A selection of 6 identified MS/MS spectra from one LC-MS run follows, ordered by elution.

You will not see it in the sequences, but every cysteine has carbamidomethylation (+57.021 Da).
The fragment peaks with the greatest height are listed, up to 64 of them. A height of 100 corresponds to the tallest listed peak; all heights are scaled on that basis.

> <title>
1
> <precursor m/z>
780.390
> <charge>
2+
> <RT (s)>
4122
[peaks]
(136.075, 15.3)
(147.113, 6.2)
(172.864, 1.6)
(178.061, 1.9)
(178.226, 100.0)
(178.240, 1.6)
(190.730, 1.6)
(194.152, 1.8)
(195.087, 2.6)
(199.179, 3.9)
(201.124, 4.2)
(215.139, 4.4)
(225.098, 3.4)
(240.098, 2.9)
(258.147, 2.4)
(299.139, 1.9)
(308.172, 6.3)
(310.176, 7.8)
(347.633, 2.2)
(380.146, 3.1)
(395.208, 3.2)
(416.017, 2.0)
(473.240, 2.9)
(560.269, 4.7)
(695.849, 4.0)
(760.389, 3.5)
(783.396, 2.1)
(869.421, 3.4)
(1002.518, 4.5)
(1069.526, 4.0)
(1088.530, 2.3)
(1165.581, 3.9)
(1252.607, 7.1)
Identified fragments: y1 +K at 147.113; y2 +Y at 310.176; y3 +Y at 473.240; y4 +S at 560.269; y6 +SL at 760.389; y8 +EI at 1002.518; y9 +Y at 1165.581; y10 +S at 1252.607; b3 +LGH at 308.172; b4 +S at 395.208; b8-H2O at 869.421; b10-H2O at 1069.526; internal SYE at 380.146; Y immonium at 136.075
Candidate peptides:
* LGHSYEISLSYYK [99%]

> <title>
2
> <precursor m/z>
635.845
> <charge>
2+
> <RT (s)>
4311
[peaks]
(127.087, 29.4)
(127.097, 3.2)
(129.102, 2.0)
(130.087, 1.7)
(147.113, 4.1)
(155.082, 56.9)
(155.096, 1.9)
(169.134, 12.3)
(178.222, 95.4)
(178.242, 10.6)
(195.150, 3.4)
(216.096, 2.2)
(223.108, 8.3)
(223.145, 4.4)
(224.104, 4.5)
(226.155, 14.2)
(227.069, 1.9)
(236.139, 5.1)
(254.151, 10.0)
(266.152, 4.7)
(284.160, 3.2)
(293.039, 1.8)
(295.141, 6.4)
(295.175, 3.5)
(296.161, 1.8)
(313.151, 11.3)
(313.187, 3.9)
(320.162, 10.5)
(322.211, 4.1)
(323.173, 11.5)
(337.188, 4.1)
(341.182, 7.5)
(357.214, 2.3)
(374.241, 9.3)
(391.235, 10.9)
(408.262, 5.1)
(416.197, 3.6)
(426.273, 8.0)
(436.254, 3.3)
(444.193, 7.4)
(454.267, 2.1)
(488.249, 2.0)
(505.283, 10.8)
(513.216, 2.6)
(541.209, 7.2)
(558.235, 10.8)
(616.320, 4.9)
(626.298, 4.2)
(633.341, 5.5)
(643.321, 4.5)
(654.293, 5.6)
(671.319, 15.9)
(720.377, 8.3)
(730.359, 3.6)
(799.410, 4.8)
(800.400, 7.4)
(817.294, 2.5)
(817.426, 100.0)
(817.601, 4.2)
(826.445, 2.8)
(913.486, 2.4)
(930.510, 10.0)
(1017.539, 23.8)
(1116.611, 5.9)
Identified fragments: y1 +K at 147.113; y3 +NL at 374.241; y4 +M at 505.283; y5 +Q at 633.341; y6 +S at 720.377; y7 +P at 817.426; y8 +L at 930.510; y9 +S at 1017.539; y10 +V at 1116.611; b2 +GP at 155.082; b3 +V at 254.151; b4 +S at 341.182; b5 +L at 454.267; y1-H2O at 129.102; y1-NH3 at 130.087; y3-NH3 at 357.214; y5-NH3 at 616.320; y7-H2O at 799.410; y7-NH3 at 800.400; y8-NH3 at 913.486; b3-H2O at 236.139; b4-H2O at 323.173; b5-H2O at 436.254; a2 at 127.087; a3 at 226.155; a4 at 313.187; a5 at 426.273; internal PVS-H2O at 266.152; internal PVS at 284.160; internal PSQ-H2O at 295.141; internal PSQ at 313.151; internal PSQM at 444.193; internal PSQMN at 558.235; internal PSQMNL at 671.319
Candidate peptides:
* GPVSLPSQMNLK [99%]

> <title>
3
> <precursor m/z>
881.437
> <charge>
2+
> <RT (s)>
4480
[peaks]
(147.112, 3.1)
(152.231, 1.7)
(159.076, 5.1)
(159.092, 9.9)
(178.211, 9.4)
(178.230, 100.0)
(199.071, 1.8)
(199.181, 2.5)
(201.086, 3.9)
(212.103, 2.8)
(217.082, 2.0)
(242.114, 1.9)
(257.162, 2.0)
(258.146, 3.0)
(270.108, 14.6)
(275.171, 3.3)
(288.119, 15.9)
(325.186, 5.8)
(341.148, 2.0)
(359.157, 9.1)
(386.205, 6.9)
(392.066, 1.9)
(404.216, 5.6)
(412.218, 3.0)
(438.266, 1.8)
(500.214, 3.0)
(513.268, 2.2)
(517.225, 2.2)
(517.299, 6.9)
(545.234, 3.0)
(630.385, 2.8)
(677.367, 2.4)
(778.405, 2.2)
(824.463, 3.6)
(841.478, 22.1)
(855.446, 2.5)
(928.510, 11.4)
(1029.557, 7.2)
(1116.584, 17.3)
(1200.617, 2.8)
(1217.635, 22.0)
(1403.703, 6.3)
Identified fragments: y1 +K at 147.112; y2 +Q at 275.171; y3 +E at 404.216; y4 +L at 517.299; y5 +L at 630.385; y7 +PN at 841.478; y8 +S at 928.510; y9 +T at 1029.557; y10 +S at 1116.584; y11 +T at 1217.635; y12 +W at 1403.703; b2 +AS at 159.076; b3 +E at 288.119; b4 +A at 359.157; b5 +W at 545.234; y2-H2O at 257.162; y2-NH3 at 258.146; y3-H2O at 386.205; y7-NH3 at 824.463; y11-NH3 at 1200.617; b3-H2O at 270.108; b4-H2O at 341.148; internal SE-H2O at 199.071; internal EA at 201.086; internal PN at 212.103; internal SE at 217.082; internal PNL at 325.186; internal SPNL at 412.218; W immonium at 159.092
Candidate peptides:
* ASEAWTSTSPNLLEQK [99%]

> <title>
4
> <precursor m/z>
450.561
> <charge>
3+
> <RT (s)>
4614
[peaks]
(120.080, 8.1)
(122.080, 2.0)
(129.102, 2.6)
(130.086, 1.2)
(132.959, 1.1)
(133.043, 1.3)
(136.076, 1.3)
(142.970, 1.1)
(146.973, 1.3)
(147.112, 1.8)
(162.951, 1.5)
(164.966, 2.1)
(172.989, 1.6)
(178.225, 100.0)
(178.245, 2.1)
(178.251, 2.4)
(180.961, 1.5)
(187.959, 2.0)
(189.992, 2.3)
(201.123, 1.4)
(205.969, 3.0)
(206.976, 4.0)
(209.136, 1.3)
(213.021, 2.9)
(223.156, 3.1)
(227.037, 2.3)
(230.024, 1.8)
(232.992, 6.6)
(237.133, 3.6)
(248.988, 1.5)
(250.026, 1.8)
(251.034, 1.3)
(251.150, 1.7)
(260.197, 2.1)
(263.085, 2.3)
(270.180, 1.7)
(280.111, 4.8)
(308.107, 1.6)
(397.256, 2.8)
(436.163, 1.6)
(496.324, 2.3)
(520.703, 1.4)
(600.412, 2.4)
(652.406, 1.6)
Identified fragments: y1 +K at 147.112; y2 +I at 260.197; y3 +H at 397.256; y4 +V at 496.324; b2 +CF at 308.107; b3 +Q at 436.163; y1-H2O at 129.102; y1-NH3 at 130.086; a1 at 133.043; a2 at 280.111; F immonium at 120.080
Candidate peptides:
* CFQFDGVVHIK [90%]

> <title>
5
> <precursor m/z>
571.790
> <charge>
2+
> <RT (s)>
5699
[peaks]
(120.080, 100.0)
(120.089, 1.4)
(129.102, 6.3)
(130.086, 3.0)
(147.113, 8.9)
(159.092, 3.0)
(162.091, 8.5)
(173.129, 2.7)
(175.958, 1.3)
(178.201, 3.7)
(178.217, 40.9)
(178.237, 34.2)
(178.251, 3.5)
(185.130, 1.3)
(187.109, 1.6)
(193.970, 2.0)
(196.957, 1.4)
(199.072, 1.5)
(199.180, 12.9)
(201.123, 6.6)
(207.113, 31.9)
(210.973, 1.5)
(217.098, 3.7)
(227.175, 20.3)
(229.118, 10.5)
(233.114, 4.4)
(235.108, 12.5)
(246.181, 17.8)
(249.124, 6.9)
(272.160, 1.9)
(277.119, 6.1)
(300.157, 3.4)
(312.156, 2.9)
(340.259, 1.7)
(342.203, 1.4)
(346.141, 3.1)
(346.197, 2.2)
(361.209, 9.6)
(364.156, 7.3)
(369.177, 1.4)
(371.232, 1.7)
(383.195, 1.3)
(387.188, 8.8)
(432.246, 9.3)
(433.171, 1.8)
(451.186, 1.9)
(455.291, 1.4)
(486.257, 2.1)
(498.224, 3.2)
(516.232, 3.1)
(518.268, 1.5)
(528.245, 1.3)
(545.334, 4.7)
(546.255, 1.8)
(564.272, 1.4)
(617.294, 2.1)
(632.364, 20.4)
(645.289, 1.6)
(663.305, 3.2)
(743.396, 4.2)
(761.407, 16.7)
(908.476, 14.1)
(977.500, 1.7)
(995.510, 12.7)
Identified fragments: y1 +K at 147.113; y2 +V at 246.181; y3 +D at 361.209; y4 +A at 432.246; y5 +L at 545.334; y6 +S at 632.364; y7 +E at 761.407; y8 +F at 908.476; y9 +S at 995.510; b2 +FS at 235.108; y1-H2O at 129.102; y1-NH3 at 130.086; y7-H2O at 743.396; y9-H2O at 977.500; b2-H2O at 217.098; a2 at 207.113; internal SL-CO at 173.129; internal LA at 185.130; internal SL at 201.123; internal FE-CO at 249.124; internal SLA at 272.160; internal FE at 277.119; internal LAD at 300.157; internal SLAD at 387.188; internal SFES at 451.186; F immonium at 120.080
Candidate peptides:
* FSFESLADVK [99%]

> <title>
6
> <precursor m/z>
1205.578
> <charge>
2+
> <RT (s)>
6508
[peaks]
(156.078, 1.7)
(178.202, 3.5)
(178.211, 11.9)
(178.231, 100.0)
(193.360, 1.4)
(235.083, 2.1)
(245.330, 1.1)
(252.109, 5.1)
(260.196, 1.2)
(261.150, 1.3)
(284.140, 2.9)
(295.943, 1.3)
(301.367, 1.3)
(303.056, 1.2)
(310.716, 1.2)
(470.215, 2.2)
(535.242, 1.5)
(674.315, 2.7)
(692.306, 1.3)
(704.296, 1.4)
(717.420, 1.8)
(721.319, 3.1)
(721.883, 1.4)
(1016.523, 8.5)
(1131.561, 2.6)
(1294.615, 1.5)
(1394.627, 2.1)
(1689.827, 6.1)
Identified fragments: y2 +LK at 260.196; y7 at 717.420; y10 +PSD at 1016.523; y11 +D at 1131.561; y12 +Y at 1294.615; y16 at 1689.827; b2 +NH at 252.109; b4 +PW at 535.242; b5 +W at 721.319; b11 at 1394.627; b2-NH3 at 235.083; b5-NH3 at 704.296; internal PWW at 470.215; internal PGQIYD at 674.315
Candidate peptides:
* NHPWWPGQIYDPSDASDLALK [90%]

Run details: Species: Arabidopsis thaliana. The study asks whether the Arabidopsis histone chaperone ASF1 works with the HIRA (H3.3) or CAF-1 (H3.1) deposition pathway. Immunoprecipitation-mass spectrometry of tagged ASF1A and ASF1B from inflorescences identified interacting proteins, alongside genetic, chromatin and transcriptomic analyses of asf1 mutants. Enzymatic digestion was performed using trypsin. How were the ions fragmented? By HCD.